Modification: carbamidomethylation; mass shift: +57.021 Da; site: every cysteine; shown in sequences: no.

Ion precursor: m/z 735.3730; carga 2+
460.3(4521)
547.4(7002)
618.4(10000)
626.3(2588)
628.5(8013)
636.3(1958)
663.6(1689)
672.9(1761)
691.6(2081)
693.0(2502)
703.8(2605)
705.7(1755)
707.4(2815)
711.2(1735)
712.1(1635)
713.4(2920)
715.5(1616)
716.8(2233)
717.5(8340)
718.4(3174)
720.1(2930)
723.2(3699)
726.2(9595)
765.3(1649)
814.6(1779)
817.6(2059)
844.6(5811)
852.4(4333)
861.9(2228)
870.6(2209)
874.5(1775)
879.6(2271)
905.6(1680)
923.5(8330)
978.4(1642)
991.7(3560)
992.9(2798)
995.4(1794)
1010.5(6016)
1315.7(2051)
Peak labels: y4 460.3 | y5 547.4 | y6 618.4 | y8 844.6 | y9 991.7 | b5 626.3 | b7 852.4 | b8 923.5 | b9 1010.5 | b12 1315.7 | y7-18 713.4 | parent-18^2 726.2 | y9 isotope 992.9
Suggested sequence: GYEEFIIASSAFK[Label:13C(6)15N(2)]
Probability: 99%
Modified residues: a heavy SILAC label on K13
Theoretical neutral mass: 1468.7329 Da
Mass error: -1.0 ppm
Matched intensity: 50%
Bond coverage: 6 of 12
Source protein: Capsular polysaccharide biosynthesis protein CapI (capI, A0A0H3KA17)
Residues: 206-218
Precursor neutral mass: 1468.731 Da

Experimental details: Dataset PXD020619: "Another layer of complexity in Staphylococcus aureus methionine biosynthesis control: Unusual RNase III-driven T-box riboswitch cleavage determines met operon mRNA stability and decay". Biological source: Staphylococcus aureus subsp. aureus str. Newman. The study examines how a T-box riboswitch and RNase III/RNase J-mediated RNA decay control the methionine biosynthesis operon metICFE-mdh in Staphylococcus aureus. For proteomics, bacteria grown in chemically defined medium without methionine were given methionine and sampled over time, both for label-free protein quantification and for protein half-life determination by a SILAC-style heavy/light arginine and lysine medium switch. Enzymatic digestion was performed using trypsin. The peptide ions were fragmented by CID. Fragment m/z values are accurate only to about 0.5.